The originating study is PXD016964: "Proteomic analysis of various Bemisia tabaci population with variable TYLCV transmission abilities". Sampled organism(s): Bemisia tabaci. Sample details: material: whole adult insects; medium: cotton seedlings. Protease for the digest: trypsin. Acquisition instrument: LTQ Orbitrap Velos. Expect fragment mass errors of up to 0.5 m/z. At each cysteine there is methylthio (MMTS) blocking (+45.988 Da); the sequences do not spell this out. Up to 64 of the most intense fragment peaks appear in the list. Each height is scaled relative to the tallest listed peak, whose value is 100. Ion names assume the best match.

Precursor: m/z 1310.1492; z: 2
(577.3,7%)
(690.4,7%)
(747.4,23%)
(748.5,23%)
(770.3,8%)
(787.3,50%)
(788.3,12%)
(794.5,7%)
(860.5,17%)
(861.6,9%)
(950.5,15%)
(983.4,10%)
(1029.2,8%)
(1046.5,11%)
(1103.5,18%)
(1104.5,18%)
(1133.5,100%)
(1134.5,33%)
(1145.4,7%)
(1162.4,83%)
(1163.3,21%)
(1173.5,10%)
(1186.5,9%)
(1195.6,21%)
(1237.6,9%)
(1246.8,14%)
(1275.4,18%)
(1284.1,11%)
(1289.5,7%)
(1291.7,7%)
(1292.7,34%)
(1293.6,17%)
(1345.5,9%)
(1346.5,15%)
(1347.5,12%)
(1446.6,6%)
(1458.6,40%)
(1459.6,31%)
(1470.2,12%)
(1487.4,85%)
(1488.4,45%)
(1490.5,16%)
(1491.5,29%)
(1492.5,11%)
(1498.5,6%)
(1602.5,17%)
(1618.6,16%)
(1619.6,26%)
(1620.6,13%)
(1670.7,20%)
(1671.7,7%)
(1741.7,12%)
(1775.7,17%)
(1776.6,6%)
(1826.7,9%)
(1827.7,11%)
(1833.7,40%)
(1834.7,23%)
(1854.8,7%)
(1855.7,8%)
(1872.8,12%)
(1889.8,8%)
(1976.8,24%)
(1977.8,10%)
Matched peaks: 577.3 -> y5+ | 690.4 -> y6+ +I | 747.4 -> y7+ +G | 860.5 -> y8+ +L | 1046.5 -> y9+ +W | 1103.5 -> y10+ +G | 1289.5 -> y11+ +W | 1346.5 -> y12+ +G | 1490.5 -> y14+ +GS | 1619.6 -> y15+ +Q[+0.9840] | 1775.7 -> y17+ +GV | 1889.8 -> y18+ +N | 1976.8 -> y19+ +S | 1195.6 -> y23++ | 1186.5 -> b12+ | 1872.8 -> b18+ | 983.4 -> b10-NH3+ | 1498.5 -> b15-H2O+ | 1741.7 -> b17-H2O+ | 1854.8 -> b18-H2O+ | 861.6 -> y8+ iso1 | 1347.5 -> y12+ iso1 | 1620.6 -> y15+ iso1 | 1776.6 -> y17+ iso1 | 1977.8 -> y19+ iso1
Putative peptide: TQLQTASNGVQ[+0.9840]GSGWGWLGINSQTK
Reliability: 0.50
Next best: TQLQTASN[+0.9840]GVQGSGWGWLGINSQTK, 0.45
Observed mass: 2618.284 Da